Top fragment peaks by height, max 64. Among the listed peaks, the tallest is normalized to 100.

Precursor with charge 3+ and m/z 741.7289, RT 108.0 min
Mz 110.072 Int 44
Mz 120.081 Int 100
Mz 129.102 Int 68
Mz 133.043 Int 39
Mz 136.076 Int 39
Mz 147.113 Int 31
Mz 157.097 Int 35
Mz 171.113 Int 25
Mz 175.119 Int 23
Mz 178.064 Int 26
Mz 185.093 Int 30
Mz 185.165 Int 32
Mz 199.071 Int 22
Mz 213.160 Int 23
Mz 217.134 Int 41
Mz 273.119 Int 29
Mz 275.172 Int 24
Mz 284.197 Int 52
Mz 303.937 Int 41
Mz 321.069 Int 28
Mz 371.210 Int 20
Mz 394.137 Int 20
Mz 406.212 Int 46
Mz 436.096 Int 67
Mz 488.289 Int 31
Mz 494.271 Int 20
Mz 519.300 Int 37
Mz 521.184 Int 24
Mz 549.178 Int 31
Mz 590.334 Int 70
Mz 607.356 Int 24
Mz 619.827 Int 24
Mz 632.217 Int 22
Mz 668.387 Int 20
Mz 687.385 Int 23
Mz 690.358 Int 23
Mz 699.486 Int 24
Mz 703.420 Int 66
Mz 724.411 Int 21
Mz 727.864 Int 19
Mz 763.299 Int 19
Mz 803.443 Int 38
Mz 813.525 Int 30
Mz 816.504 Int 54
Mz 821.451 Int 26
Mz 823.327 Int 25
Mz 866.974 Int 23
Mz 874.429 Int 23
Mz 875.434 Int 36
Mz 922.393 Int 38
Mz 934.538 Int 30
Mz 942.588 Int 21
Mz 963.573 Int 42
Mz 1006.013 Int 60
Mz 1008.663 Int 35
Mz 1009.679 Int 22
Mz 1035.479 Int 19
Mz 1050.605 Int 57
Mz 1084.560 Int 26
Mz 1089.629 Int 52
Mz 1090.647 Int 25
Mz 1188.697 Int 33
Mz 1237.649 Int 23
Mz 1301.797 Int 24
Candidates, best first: {"SPSMGDTFVIVFENPITIKK": "fairly confident, 90%"}
Modifications: none
Molecular formula: C102H163N23O30S
Calculated mass: 2222.1657 Da
Precursor mass error: -0.4 ppm
Matched intensity: 24%
Backbone bonds with an ion: 8 of 19
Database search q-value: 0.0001
Protein match: Alpha-1,3-mannosyl-glycoprotein 4-beta-N-acetylglucosaminyltransferase C (Mgat4c, Q9D306)
Residues: 372-391
Species: Mus musculus
Observed mass: 2222.165 Da
Stretches of unproven order: S1-P2, S3-F8, F12-E13, P15-K19
Assignments: imm F (120.081), y1-H2O (129.102), y1 (147.113), a2 (157.097), b2 (185.093), y6 (699.486), y7 (813.525), b8 (823.327), b9 (922.393), b10 (1035.479), y9 (1089.629), y10 (1188.697), y11 (1301.797)
Further peaks fit a co-eluting peptide: ESGC(cam)SFLLALMQK/2 at m/z 742.37, with y2 (275.172), y3 (406.212), y4 (519.300), y5 (590.334), y6 (703.420), y7 (816.504), y8 (963.573), y9 (1050.605)

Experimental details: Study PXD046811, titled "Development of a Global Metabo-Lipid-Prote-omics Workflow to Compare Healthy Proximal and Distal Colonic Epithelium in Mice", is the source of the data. This sample is of Mus musculus origin. Sample details: genotype: wild type; health: healthy. Digested with trypsin. Fragmentation by HCD; spectra measured on Q Exactive HF-X.